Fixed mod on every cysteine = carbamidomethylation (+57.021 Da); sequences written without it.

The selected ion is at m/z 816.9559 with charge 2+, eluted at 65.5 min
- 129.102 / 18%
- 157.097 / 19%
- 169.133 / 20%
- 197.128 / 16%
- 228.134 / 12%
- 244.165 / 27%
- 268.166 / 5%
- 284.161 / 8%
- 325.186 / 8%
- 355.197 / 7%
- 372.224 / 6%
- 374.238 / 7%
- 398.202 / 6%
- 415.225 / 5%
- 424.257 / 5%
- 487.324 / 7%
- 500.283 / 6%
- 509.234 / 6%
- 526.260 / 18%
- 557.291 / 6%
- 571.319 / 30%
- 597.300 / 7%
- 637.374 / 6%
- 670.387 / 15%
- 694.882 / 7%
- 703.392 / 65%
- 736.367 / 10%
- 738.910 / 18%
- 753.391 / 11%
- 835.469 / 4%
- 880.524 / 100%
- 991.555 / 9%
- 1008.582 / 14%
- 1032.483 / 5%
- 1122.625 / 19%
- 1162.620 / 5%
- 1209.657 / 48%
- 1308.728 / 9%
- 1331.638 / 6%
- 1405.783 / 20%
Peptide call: GVAPVSNQPLVAQQPK [99%]
Modified residues: none
Elemental formula: C72H121N21O22
Monoisotopic mass: 1631.8995 Da
Error: -1.4 ppm
Matched intensity: 90%
Backbone bonds with an ion: 12 of 15
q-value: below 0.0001
Precursor neutral mass: 1631.897 Da
Residues whose order the peaks leave open: G1-V2, P9-L10, P15-K16
What each peak is: a2 (129.102), b2 (157.097), int(PV-CO) (169.133), int(PV) (197.128), b3 (228.134), y2 (244.165), int(VAP) (268.166), int(PVS) (284.161), b4 (325.186), y3-NH3 (355.197), y3 (372.224), int(PVSN) (398.202), b5 (424.257), y4 (500.283), int(PVSNQ) (526.260), y5 (571.319), y6 (670.387), y13-NH3 2+ (694.882), y13 2+ (703.392), b8-NH3 (736.367), y14 2+ (738.910), b8 (753.391), y8 (880.524), y9-NH3 (991.555), y9 (1008.582), y10 (1122.625), y11 (1209.657), y12 (1308.728), y13 (1405.783)

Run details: Proteins were proteolysed with trypsin. MS2 spectra: HCD, acquired on Orbitrap Exploris 480.